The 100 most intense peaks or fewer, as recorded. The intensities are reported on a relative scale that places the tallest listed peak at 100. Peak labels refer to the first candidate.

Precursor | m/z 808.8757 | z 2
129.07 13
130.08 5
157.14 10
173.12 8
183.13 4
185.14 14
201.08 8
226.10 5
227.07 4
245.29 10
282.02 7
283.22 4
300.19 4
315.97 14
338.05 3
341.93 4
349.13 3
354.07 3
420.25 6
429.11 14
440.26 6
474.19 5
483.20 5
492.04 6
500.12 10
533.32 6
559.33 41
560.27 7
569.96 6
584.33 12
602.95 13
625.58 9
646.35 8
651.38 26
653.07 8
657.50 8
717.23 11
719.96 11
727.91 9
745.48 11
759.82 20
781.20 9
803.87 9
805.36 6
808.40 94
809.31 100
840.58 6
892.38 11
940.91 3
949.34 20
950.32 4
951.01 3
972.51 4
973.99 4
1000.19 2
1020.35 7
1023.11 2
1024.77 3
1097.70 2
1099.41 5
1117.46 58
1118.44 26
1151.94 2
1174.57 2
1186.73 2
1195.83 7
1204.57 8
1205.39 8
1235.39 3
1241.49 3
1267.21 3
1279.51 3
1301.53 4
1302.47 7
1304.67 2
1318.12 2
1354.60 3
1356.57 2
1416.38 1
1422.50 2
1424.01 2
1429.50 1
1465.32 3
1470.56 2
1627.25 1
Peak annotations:
- y1-H2O, 129.07
- a2, 173.12
- b2-H2O, 183.13
- b2, 201.08
- b3, 315.97
- y3, 349.13
- y4, 420.25
- b5, 500.12
- y12²⁺, 559.33
- y13²⁺, 602.95
- y14²⁺, 651.38
- y7-NH3, 717.23
- y8, 805.36
- y9, 892.38
- y10, 949.34
- y10 isotope, 950.32
- y11, 1020.35
- y12-H2O, 1099.41
- y12, 1117.46
- y12 isotope, 1118.44
- y13, 1204.57
- y14, 1301.53
- b16, 1470.56
Rank 1: AEDPSPAGSAVNTASDK
Reliability: 99%
Other contenders: none
Formula: C65H105N19O29 | Monoisotopic mass: 1615.7326 Da | Precursor neutral mass: 1615.737 Da | Residues the ladder does not order: A1-E2, A10-T13, S15-D16

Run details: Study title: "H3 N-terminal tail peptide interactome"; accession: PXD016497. The analysed material came from Xenopus laevis. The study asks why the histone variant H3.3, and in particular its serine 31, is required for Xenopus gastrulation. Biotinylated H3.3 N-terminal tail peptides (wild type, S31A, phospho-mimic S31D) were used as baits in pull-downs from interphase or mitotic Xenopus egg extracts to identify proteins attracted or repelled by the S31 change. Recorded for this sample: material: egg extract; extract: biotinylated H3.3 N-terminal tail peptide pull-down, streptavidin beads. The peptides come from proteins digested with trypsin. The mass spectrometer used was Orbitrap Fusion, with HCD as the fragmentation method. The fragment scans are low resolution (about ±0.5 m/z).